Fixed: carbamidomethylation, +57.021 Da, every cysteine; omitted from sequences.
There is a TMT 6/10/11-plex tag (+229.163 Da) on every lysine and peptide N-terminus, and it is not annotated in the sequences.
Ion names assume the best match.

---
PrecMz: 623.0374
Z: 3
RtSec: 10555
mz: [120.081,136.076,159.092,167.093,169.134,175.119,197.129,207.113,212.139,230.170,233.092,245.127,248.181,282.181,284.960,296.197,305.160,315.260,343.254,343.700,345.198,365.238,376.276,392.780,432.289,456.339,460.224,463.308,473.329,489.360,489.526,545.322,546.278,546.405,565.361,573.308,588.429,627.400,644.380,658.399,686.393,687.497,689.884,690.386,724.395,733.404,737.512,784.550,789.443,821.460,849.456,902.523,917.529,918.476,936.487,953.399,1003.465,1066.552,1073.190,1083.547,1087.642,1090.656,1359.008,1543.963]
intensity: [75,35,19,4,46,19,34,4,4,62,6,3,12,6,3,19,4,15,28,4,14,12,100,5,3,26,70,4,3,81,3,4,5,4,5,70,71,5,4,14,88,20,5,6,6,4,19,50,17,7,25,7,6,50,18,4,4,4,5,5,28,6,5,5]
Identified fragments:
* 376.276 = y1
* 489.360 = y2
* 588.429 = y3
* 687.497 = y4
* 784.550 = y5
* 392.780 = y5^2
* 345.198 = b1
* 460.224 = b2
* 573.308 = b3
* 686.393 = b4
* 849.456 = b5
* 936.487 = b6
* 1083.547 = b7
* 918.476 = b6-18
* 658.399 = a4
* 821.460 = a5
* 169.134 = int. PV-28
* 197.129 = int. PV
* 245.127 = int. FP
* 296.197 = int. PVV
* 120.081 = F immonium
* 136.076 = Y immonium
* 230.170 = intact tag
Ranking:
1) DDLLYSFPVVIK - secure, 99%
Elemental formula: C84[13C]8H145N15[15N]2O23
Monoisotopic mass: 1866.0908 Da
Mass error: -0.2 ppm
Bond coverage: 11 of 11
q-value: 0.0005
Source protein: Malate dehydrogenase, cytoplasmic (MDH1, P40925)
Protein positions: 282-293
Termini: one end was not made by the enzyme
Stretches of unproven order: none

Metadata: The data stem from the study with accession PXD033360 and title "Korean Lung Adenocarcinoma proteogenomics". Sampled organism(s): Homo sapiens. Experimental condition: material: lung tissue; clinical group: never-smoker lung adenocarcinoma without EGFR or ALK alteration; extract: tryptic peptides, high-pH reversed-phase fraction, global proteome; fraction: 13. Proteins were digested with trypsin. Measured on Q Exactive (HCD).